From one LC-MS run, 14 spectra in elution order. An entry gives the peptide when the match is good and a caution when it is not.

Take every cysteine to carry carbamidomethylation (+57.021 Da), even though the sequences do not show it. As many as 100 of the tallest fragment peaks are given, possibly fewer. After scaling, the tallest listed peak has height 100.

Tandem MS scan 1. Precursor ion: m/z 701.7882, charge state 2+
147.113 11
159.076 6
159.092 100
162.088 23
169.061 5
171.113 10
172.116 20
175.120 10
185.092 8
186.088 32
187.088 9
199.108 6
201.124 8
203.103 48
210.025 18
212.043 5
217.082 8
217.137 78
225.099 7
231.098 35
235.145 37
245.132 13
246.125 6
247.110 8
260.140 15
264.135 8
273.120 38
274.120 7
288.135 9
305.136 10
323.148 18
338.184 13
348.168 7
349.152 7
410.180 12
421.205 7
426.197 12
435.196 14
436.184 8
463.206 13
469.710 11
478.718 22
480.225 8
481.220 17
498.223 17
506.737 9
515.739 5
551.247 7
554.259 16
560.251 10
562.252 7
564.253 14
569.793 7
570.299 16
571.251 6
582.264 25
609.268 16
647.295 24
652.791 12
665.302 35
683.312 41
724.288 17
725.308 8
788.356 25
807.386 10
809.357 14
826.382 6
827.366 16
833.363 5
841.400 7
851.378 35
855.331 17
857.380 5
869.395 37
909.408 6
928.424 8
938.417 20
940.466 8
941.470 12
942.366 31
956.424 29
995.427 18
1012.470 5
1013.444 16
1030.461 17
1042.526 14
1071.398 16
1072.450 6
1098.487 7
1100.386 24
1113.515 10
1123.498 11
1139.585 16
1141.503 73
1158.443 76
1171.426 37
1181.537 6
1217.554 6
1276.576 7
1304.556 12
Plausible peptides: {"MLSESMDESSMR": "confident, 99%"}
PTMs: none | Mass error: +3.1 ppm | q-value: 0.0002 | Observed mass: 1401.562 Da | Residues whose order the peaks leave open: M1-L2, S3-E4, S9-M11
Fragment matches:
- y1+, 175.120
- a2+, 217.137
- b2+, 245.132
- y4+, 480.225
- y5+, 609.268
- y6+, 724.288
- y7+, 855.331
- y8+, 942.366
- y10+, 1158.443

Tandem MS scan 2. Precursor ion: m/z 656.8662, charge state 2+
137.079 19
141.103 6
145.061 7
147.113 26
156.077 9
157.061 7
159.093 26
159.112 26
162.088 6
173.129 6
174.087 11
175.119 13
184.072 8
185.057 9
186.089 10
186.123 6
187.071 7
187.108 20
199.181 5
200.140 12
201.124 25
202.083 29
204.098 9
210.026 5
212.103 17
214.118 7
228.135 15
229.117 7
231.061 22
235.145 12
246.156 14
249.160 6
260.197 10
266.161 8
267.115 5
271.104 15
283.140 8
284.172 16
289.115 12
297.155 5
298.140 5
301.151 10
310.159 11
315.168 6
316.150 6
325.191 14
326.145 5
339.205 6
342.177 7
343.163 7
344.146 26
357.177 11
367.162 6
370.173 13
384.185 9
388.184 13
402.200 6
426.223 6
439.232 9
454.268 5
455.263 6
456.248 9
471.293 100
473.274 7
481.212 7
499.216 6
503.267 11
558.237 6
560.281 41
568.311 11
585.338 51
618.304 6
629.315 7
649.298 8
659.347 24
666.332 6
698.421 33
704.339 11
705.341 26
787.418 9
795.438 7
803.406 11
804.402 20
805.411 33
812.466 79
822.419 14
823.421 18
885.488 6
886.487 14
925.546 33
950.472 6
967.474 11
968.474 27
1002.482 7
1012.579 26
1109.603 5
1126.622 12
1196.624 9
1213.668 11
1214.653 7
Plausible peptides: {"VSNSLNINPNIK": "confident, 99%"}
PTMs: none | Mass error: +2.4 ppm | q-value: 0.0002 | Observed mass: 1311.718 Da | Residues whose order the peaks leave open: P9-N10
Fragment matches:
- y1+, 147.113
- a2+, 159.112
- b2+, 187.108
- y2+, 260.197
- internal SNS-H2O, 271.104
- b3-H2O+, 283.140
- internal SNS, 289.115
- internal NSL-H2O, 297.155
- b3+, 301.151
- internal NSL, 315.168
- internal NPN, 326.145
- internal NIN, 342.177
- b4-H2O+, 370.173
- b4+, 388.184
- internal SNSL, 402.200
- internal NINP, 439.232
- y4-NH3+, 454.268
- internal LNIN, 455.263
- y4+, 471.293
- y5-NH3+, 568.311
- y5+, 585.338
- y6+, 698.421
- y7-NH3+, 795.438
- y7+, 812.466
- y8+, 925.546
- y9+, 1012.579
- y10-NH3+, 1109.603
- y10+, 1126.622
- y11-NH3+, 1196.624
- y11+, 1213.668

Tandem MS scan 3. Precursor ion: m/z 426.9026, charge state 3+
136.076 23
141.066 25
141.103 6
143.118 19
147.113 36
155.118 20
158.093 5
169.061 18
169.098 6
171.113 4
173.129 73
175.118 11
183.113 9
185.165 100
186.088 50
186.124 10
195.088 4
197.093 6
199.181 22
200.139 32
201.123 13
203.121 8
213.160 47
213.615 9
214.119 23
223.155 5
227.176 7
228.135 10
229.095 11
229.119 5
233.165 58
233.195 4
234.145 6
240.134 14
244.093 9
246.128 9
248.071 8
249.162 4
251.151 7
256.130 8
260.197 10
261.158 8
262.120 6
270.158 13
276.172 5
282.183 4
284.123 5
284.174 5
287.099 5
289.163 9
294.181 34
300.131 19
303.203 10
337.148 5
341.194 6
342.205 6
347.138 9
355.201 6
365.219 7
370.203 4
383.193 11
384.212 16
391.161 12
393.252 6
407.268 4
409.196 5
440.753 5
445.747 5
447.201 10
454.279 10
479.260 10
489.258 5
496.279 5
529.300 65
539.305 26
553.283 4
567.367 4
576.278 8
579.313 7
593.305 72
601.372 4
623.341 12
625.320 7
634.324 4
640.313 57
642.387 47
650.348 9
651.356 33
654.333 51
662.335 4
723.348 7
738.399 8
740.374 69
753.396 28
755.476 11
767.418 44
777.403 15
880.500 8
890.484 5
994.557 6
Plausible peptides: {"ANVNILDIHNR": "confident, 99%"}
PTMs: none | Mass error: +1.5 ppm | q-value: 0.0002 | Observed mass: 1277.686 Da | Residues whose order the peaks leave open: A1-N2
Fragment matches:
- a2+, 158.093
- b2-NH3+, 169.061
- y1+, 175.118
- b2+, 186.088
- y3++, 213.615
- y4++, 270.158
- y2+, 289.163
- y6++, 384.212
- y3-NH3+, 409.196
- y7++, 440.753
- y8-NH3++, 489.258
- y4+, 539.305
- y5+, 654.333
- y6+, 767.418
- y7+, 880.500
- y8+, 994.557

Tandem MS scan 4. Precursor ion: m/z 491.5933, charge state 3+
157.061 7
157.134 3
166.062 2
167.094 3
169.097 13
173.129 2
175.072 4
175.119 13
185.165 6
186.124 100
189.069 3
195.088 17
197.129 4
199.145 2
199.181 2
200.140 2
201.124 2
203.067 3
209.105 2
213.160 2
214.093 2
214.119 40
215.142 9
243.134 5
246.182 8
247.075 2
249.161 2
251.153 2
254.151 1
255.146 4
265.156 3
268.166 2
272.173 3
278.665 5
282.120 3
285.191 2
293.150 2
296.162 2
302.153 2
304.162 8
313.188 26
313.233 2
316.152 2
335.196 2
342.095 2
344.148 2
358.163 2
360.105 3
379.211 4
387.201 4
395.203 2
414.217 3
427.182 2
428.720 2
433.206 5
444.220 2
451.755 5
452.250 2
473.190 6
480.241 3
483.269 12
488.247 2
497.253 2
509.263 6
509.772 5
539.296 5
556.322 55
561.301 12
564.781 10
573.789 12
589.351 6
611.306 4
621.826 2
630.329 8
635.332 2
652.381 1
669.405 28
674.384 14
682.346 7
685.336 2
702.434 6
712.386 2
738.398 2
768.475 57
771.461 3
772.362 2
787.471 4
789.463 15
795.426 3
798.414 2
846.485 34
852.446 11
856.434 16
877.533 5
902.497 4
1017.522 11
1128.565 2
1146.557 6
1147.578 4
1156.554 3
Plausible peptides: {"NVIEDDIIKEER": "confident, 99%"}
PTMs: none | Mass error: +4.2 ppm | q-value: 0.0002 | Observed mass: 1471.758 Da | Residues whose order the peaks leave open: N1-V2
Fragment matches:
- y1+, 175.119
- a2+, 186.124
- b2+, 214.119
- y2+, 304.162
- internal EDD-H2O, 342.095
- internal DDI, 344.148
- internal IED, 358.163
- internal EDD, 360.105
- y3+, 433.206
- y7++, 451.755
- internal IEDD, 473.190
- y8++, 509.263
- y4+, 561.301
- y9-H2O++, 564.781
- y9++, 573.789
- y10++, 630.329
- y5+, 674.384
- y6+, 787.471
- y7+, 902.497
- y8+, 1017.522
- y9-H2O+, 1128.565
- y9+, 1146.557
Probably mixed in: HGSLGFLPR (2+, m/z 492.28): b2+ 195.088, y2+ 272.173, b3+ 282.120, b4+ 395.203, y6+ 702.434, y7+ 789.463, y8+ 846.485

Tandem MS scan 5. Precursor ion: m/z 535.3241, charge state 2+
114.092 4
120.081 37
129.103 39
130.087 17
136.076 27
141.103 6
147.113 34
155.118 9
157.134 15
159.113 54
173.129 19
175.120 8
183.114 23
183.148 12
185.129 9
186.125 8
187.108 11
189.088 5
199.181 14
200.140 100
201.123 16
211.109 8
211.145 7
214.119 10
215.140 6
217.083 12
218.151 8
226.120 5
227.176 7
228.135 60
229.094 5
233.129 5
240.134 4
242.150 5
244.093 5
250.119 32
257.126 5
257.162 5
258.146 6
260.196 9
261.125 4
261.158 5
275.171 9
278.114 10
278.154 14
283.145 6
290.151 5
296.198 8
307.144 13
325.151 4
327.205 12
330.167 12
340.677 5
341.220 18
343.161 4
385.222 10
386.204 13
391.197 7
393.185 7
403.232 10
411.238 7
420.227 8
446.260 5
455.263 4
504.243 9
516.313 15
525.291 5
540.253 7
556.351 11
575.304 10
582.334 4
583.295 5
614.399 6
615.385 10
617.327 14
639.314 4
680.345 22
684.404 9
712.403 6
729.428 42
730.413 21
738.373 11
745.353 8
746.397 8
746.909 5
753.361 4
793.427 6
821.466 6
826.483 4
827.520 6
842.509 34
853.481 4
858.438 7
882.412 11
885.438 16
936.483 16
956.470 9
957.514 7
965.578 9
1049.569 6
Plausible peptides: {"NLINVIQQK": "confident, 99%"}
PTMs: none | Mass error: +4.2 ppm | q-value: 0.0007 | Observed mass: 1068.634 Da | Residues whose order the peaks leave open: N1-L2
Fragment matches:
- y1-H2O+, 129.103
- y1-NH3+, 130.087
- y1+, 147.113
- a2+, 200.140
- b2-NH3+, 211.109
- b2+, 228.135
- y2-H2O+, 257.162
- y2-NH3+, 258.146
- y2+, 275.171
- internal INV, 327.205
- b3+, 341.220
- y3-H2O+, 385.222
- y3-NH3+, 386.204
- y3+, 403.232
- b4+, 455.263
- y4+, 516.313
- y5+, 615.385
- y6-NH3+, 712.403
- y6+, 729.428
- y7+, 842.509
Probably mixed in: ISEILLDHGAPIQAK (3+, m/z 535.64): b2+ 201.123, y2+ 218.151, b3+ 330.167, y5+ 556.351, y7+ 684.404, y8+ 821.466, b10+ 1049.569

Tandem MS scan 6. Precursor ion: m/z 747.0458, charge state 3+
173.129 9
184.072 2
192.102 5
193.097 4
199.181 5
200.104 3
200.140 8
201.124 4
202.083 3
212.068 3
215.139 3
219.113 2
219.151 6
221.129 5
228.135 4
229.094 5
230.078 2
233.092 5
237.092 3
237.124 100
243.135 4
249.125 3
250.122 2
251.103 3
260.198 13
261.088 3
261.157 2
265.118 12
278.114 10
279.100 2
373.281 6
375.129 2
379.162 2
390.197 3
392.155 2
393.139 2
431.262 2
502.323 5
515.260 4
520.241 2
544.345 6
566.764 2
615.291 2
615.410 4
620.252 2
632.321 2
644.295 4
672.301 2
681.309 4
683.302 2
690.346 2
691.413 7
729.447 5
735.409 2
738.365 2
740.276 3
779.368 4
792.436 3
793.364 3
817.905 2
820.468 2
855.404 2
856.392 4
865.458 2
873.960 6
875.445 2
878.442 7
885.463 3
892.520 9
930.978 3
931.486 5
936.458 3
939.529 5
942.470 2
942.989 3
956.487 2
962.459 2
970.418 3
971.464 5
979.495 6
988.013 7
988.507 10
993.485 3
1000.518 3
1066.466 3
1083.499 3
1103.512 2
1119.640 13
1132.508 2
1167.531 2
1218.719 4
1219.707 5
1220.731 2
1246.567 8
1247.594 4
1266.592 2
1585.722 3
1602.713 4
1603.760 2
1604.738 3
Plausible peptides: {"TYNNYNNHVNLYNIEIIK": "confident, 99%"}
PTMs: none | Mass error: +3.9 ppm | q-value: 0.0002 | Observed mass: 2238.116 Da | Residues whose order the peaks leave open: T1-Y2, N7-H8, N10-L11, I17-K18
Fragment matches:
- internal NL-CO, 200.140
- internal IE-CO, 215.139
- internal NL, 228.135
- internal NN, 229.094
- a2+, 237.124
- internal IE, 243.135
- y2+, 260.198
- b2+, 265.118
- internal YN, 278.114
- y3+, 373.281
- b3+, 379.162
- internal YNN, 392.155
- y4+, 502.323
- internal YNIE, 520.241
- y5+, 615.410
- y6+, 729.447
- y12++, 735.409
- y13++, 792.436
- y14-NH3++, 865.458
- y14++, 873.960
- y7+, 892.520
- y15++, 930.978
- y15++ isotope, 931.486
- y16-NH3++, 979.495
- y16++, 988.013
- y16++ isotope, 988.507
- y9+, 1119.640
- y10+, 1218.719

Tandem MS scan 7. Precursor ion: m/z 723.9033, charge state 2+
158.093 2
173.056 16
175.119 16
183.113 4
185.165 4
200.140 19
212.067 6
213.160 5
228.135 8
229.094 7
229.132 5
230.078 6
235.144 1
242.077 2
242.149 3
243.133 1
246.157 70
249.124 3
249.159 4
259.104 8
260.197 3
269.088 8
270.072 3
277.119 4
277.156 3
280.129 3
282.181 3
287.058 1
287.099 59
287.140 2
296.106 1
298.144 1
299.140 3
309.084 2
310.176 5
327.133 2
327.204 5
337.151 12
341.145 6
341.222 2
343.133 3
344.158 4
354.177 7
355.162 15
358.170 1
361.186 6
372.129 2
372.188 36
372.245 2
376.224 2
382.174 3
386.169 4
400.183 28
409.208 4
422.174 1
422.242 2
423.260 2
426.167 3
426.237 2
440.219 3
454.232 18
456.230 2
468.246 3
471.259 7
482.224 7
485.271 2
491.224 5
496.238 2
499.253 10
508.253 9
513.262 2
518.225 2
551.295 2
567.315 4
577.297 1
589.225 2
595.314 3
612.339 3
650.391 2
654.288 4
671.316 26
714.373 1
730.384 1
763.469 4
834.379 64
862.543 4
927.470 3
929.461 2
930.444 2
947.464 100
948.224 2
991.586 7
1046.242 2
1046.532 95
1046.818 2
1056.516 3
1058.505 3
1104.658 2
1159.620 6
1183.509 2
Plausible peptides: {"NNNLEVLNIIYK": "fairly confident, 90%"}
PTMs: none | Mass error: +2.9 ppm | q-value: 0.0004 | Observed mass: 1445.792 Da | Residues whose order the peaks leave open: N8-I9, Y11-K12
Fragment matches:
- b2-NH3+, 212.067
- b2+, 229.094
- y2+, 310.176
- b3+, 343.133
- y3+, 423.260
- y5+, 650.391
- y6+, 763.469
- y7+, 862.543
- y8+, 991.586
- y9+, 1104.658

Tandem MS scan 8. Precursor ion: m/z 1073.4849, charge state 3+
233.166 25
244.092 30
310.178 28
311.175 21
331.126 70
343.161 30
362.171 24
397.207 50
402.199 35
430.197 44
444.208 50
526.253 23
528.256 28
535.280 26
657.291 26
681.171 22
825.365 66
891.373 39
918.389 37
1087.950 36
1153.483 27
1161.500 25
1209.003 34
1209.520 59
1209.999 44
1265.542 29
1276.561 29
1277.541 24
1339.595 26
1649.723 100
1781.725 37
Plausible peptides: {"ISQDVFIIEYDDMPFEDKDNFEMSYK": "fairly confident, 90%"}
PTMs: none | Mass error: +5.6 ppm | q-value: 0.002 | Observed mass: 3217.433 Da | Residues whose order the peaks leave open: I1-D4, V5-M13, P14-E16, D17-D19, N20-F21, Y25-K26
Fragment matches:
- internal QD, 244.092
- y2+, 310.178
- b3-H2O+, 311.175
- internal SQD, 331.126
- internal QDV, 343.161
- internal DVF, 362.171
- y3+, 397.207
- internal SQDV, 430.197
- b4+, 444.208
- b5-NH3+, 526.253
- y4+, 528.256
- y5+, 657.291
- y13++, 825.365
- y7+, 918.389
- y10+, 1276.561
- y13+, 1649.723

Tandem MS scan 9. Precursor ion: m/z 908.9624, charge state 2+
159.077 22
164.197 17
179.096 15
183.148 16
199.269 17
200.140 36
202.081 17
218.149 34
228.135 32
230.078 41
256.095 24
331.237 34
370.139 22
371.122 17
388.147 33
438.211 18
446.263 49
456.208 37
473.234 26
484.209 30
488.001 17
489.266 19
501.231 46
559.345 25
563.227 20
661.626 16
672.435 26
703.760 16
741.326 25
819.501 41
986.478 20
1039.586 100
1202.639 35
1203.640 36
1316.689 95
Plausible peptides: {"GTDNINYGYFLLDIAK": "confident, 99%"}
PTMs: none | Mass error: +3.3 ppm | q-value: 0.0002 | Observed mass: 1815.910 Da | Residues whose order the peaks leave open: G1-T2, D3-N4, G8-Y9, A15-K16
Fragment matches:
- b2+, 159.077
- y2-H2O+, 200.140
- internal DN-CO, 202.081
- y2+, 218.149
- internal NI, 228.135
- internal DN, 230.078
- b3-H2O+, 256.095
- y3+, 331.237
- b4-H2O+, 370.139
- b4-NH3+, 371.122
- b4+, 388.147
- y4+, 446.263
- a5+, 473.234
- b5-NH3+, 484.209
- b5+, 501.231
- y5+, 559.345
- y6+, 672.435
- y7+, 819.501
- y9+, 1039.586
- y10+, 1202.639
- y10+ isotope, 1203.640
- y11+, 1316.689

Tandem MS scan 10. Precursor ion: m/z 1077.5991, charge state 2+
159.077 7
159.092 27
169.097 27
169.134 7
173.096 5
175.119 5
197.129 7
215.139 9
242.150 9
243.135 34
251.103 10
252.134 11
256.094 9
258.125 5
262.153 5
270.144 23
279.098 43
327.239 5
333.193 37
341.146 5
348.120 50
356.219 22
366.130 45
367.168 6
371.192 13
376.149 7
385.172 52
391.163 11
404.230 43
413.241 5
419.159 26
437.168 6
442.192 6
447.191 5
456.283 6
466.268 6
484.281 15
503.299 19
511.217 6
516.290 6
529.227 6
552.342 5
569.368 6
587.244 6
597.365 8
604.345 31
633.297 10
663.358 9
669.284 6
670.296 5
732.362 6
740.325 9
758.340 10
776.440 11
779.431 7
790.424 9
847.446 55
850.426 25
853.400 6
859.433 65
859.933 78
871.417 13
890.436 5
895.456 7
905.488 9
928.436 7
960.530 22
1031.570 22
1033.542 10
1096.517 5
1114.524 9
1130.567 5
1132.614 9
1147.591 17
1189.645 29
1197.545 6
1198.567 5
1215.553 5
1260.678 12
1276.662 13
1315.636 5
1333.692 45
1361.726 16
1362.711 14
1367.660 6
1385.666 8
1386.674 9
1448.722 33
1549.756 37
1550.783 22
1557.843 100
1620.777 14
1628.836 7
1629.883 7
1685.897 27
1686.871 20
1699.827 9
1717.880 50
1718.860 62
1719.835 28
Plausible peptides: {"LELLGAPVTLNQEIFNNIR": "confident, 99%"}
PTMs: none | Mass error: -0.4 ppm | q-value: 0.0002 | Observed mass: 2153.184 Da | Residues whose order the peaks leave open: L1-E2, G5-A6, P7-V8, N16-I18
Fragment matches:
- y1+, 175.119
- a2+, 215.139
- b2+, 243.135
- b3+, 356.219
- y4+, 516.290
- a6+, 569.368
- b6+, 597.365
- y5+, 663.358
- y6+, 776.440
- y13++, 779.431
- y7+, 905.488
- y8+, 1033.542
- y9-NH3+, 1130.567
- y9+, 1147.591
- y10+, 1260.678
- y11+, 1361.726
- y13+, 1557.843
- y15+, 1685.897
Probably mixed in: YDSAPATDGSGTALGWTVAWK (2+, m/z 1077.51): b2+ 279.098, y2+ 333.193, b3+ 366.130, y3+ 404.230, b4+ 437.168, y4+ 503.299, y5+ 604.345, y6+ 790.424, y7+ 847.446, y8+ 960.530, y9+ 1031.570, y10+ 1132.614, y11+ 1189.645, y13+ 1333.692, y14+ 1448.722

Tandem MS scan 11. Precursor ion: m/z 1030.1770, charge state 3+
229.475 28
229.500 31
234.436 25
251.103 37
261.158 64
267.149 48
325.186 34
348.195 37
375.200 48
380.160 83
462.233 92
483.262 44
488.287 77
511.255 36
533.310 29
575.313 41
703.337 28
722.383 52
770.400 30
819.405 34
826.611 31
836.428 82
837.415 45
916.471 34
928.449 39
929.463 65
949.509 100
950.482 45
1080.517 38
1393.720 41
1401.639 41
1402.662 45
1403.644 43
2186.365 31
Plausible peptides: {"YSFLLNPNNQQTSENEFILNFLSNNK": "fairly confident, 90%"}
PTMs: none | Mass error: +5.0 ppm | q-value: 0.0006 | Observed mass: 3087.509 Da | Residues whose order the peaks leave open: Y1-S2, F3-L4, L5-I18, N25-K26
Fragment matches:
- b2+, 251.103
- y2+, 261.158
- internal LNP, 325.186
- internal SFL, 348.195
- y3+, 375.200
- b3-H2O+, 380.160
- y4+, 462.233
- a4+, 483.262
- internal FLLN, 488.287
- b4+, 511.255
- y5+, 575.313
- y6+, 722.383
- y7-NH3+, 819.405
- y7+, 836.428
- y8+, 949.509
- b12-H2O+, 1402.662

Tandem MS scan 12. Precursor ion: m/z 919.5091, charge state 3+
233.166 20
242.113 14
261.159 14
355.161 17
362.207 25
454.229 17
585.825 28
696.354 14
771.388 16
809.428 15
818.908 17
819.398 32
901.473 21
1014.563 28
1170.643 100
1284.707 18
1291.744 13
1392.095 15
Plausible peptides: {"FLSPNTQIILSSATLPQEVLEITNK": "tentative, 60%"}
Observed mass: 2755.505 Da
Fragment matches:
- a2+, 233.166
- b2+, 261.159
- internal PQE, 355.161
- y3+, 362.207
- internal PQEV, 454.229
- y10++, 585.825
- internal PQEVLE, 696.354
- b8+, 901.473
- b9+, 1014.563
- y10+, 1170.643
- b12-NH3+, 1284.707

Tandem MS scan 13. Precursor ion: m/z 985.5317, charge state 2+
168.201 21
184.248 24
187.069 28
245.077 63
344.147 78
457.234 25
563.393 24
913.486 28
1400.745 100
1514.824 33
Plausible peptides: {"EDVILPNYITFYELIK": "fairly confident, 90%"}
PTMs: none | Mass error: +2.0 ppm | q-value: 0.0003 | Observed mass: 1969.049 Da | Residues whose order the peaks leave open: E1-D2, P6-I9, T10-K16
Fragment matches:
- b2+, 245.077
- b3+, 344.147
- b4+, 457.234
- y7+, 913.486
- y11+, 1400.745

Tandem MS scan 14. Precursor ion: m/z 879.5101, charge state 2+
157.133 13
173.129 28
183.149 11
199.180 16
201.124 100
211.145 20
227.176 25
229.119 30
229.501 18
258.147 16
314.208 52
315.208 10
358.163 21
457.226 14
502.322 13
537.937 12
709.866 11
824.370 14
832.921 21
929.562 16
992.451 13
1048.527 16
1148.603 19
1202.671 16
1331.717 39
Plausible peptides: {"SLLIECISNIILLEK": "fairly confident, 90%"}
PTMs: only the fixed ones | Mass error: +2.7 ppm | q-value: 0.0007 | Observed mass: 1757.006 Da | Residues whose order the peaks leave open: S1-L2, C6-I7, S8-I11, L12-K15
Fragment matches:
- a2+, 173.129
- internal LL-CO, 199.180
- b2+, 201.124
- internal LL, 227.176
- y2-H2O+, 258.147
- b3+, 314.208
- y4+, 502.322
- y8+, 929.562
- y10+, 1202.671
- y11+, 1331.717

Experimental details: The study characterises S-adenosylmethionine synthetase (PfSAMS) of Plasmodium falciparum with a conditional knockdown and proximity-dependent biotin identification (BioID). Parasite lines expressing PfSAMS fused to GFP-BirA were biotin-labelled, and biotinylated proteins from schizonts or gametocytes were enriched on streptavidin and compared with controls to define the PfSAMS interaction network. The sample: organism: Plasmodium falciparum; strain: NF54; extract: streptavidin pull-down of biotinylated proteins; method: nanoLC-MS/MS Orbitrap Exploris 480 DDA positive mode. Digestion of the proteins employed trypsin. The spectra were recorded with HCD fragmentation.